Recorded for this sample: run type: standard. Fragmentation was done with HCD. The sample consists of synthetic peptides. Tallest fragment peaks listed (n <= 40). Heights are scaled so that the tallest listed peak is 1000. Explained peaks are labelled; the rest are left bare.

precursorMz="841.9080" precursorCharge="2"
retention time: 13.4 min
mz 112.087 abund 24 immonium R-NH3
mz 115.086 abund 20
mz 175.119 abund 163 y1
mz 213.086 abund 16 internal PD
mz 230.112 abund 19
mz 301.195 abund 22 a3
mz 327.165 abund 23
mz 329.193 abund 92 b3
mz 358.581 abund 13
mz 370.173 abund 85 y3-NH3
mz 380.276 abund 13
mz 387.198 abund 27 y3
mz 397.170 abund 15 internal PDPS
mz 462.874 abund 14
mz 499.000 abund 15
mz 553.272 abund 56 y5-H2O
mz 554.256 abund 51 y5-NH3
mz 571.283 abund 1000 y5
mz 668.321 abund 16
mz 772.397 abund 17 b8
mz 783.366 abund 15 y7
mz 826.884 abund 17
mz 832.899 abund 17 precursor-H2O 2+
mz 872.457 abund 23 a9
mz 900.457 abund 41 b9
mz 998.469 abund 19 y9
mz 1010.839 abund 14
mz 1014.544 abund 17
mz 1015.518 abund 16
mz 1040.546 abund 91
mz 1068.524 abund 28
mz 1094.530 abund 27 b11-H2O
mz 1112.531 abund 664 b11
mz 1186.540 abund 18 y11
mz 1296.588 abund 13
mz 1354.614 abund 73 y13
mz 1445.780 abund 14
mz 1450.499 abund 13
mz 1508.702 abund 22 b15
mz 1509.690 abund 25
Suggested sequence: ATRPASTSQPDPSPDR - 0.99
Elemental formula: C68H111N23O27
Monoisotopic mass: 1681.8020 Da
Precursor error: -0.3 ppm
Bond coverage: 8 of 15